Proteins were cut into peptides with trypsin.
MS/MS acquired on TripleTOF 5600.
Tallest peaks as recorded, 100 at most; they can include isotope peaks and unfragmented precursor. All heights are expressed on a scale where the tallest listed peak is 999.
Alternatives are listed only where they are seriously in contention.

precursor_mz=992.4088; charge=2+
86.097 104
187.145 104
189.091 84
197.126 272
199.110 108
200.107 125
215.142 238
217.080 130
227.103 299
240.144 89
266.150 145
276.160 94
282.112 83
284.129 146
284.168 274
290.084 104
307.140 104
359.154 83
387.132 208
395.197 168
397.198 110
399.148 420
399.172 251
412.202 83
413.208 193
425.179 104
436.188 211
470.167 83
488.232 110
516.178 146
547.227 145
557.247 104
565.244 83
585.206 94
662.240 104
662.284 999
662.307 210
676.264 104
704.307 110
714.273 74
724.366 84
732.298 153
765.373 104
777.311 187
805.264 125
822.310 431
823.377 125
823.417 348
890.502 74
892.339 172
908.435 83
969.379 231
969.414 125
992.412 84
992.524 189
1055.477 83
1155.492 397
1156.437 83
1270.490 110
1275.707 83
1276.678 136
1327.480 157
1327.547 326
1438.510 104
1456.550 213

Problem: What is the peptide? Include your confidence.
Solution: {"LTSEPEGDWFC(cam)PEC(cam)EK": "99%"}

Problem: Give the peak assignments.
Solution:
ion	m/z
imm. L/I	86.097
a2	187.145
b2-H2O	197.126
b2	215.142
y2	276.160
int. C(cam)PE	387.132
b4-H2O	413.208
y3	436.188
int. PEC(cam)E	516.178
y4-H2O	547.227
y5	662.284
int. PEGDWF	732.298
y12++	777.311
y6	822.310
y7	969.379
parent++	992.412
y9	1270.490
y11	1456.550

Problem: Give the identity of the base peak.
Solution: m/z 662.284 is due to y5, that is, the last 5 residues (PECEK), charge 1+.

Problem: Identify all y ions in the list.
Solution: y2, y3, y5, y6, y7, y9, y11 and y12.

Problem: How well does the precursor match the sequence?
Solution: Against the calculated m/z of 992.4086, the error is +0.2 ppm.